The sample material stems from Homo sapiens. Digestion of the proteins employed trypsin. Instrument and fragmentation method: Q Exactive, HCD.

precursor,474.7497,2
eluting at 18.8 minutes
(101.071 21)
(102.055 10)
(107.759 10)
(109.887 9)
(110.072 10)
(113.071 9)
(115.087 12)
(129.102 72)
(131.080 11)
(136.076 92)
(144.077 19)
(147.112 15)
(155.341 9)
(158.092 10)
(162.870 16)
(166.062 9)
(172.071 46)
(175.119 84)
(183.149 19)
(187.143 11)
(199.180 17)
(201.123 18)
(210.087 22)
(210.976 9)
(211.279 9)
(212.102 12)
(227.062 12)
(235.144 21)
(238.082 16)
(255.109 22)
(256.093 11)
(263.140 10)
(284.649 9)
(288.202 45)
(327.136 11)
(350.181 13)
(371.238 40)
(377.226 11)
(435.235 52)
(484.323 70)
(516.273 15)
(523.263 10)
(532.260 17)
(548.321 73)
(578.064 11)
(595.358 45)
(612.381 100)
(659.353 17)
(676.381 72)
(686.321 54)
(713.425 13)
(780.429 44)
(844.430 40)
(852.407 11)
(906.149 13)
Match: NGTQLM[Oxidation]IR
Confidence in the match: 99%
PTMs: oxidation on M6
Molecular formula: C38H69N13O13S
Precursor error: -1.1 ppm
Backbone bonds with an ion: 6 of 7
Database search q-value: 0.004
Source protein: Tyrosyl-DNA phosphodiesterase 1 (TDP1, Q9NUW8)
Organism: Homo sapiens
Precursor neutral mass: 947.485 Da
Residues whose order the peaks leave open: N1-G2
Peaks accounted for: {"612.381": "y5-CH4SO", "175.119": "y1", "548.321": "y4", "676.381": "y5", "484.323": "y4-CH4SO", "435.235": "y3", "172.071": "b2", "288.202": "y2", "371.238": "y3-CH4SO", "255.109": "b3-H2O", "101.071": "Q immonium", "144.077": "a2", "659.353": "y5-NH3", "713.425": "y6-CH4SO", "256.093": "b3-NH3", "158.092": "y1-NH3"}